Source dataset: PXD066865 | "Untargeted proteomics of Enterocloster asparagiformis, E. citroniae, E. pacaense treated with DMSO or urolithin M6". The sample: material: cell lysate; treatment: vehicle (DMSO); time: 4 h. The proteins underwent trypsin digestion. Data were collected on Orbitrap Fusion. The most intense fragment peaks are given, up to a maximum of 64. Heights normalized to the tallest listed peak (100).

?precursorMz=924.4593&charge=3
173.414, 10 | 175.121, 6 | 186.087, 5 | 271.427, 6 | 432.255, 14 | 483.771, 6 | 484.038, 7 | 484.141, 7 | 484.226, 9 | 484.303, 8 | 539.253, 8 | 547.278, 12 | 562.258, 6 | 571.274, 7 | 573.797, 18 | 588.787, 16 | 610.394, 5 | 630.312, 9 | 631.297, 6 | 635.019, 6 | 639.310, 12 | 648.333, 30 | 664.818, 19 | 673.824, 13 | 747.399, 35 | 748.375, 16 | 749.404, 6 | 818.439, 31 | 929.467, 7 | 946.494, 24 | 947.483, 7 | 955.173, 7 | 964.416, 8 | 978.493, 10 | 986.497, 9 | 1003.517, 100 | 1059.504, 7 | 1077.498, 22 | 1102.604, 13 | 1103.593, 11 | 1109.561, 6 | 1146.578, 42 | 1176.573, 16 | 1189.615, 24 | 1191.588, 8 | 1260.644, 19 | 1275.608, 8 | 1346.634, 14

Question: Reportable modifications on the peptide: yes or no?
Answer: No reportable modification.

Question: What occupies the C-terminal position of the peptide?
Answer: Arginine, written R.

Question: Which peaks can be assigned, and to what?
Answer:
  175.121 y1
  186.087 internal GQ
  432.255 y4
  547.278 y5
  562.258 b5
  630.312 y6-H2O
  631.297 y6-NH3
  648.333 y6
  747.399 y7
  818.439 y8
  929.467 y9-NH3
  946.494 y9
  964.416 b8
  986.497 y10-NH3
  1003.517 y10
  1059.504 b9-H2O
  1077.498 b9
  1102.604 y11
  1176.573 b10
  1189.615 y12
  1260.644 y13
  1346.634 b12-H2O

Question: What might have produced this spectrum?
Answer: FTGQQWDTLVTSFASVGQAVTDTGVR (0.99)

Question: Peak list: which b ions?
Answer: b5, b8, b9 and b10.

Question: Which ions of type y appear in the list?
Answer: y1, y4, y5, y6, y7, y8, y9, y10, y11, y12 and y13.

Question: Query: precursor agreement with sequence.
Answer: A theoretical m/z of 924.4594 puts the error at -0.1 ppm.

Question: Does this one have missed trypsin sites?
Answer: No missed sites.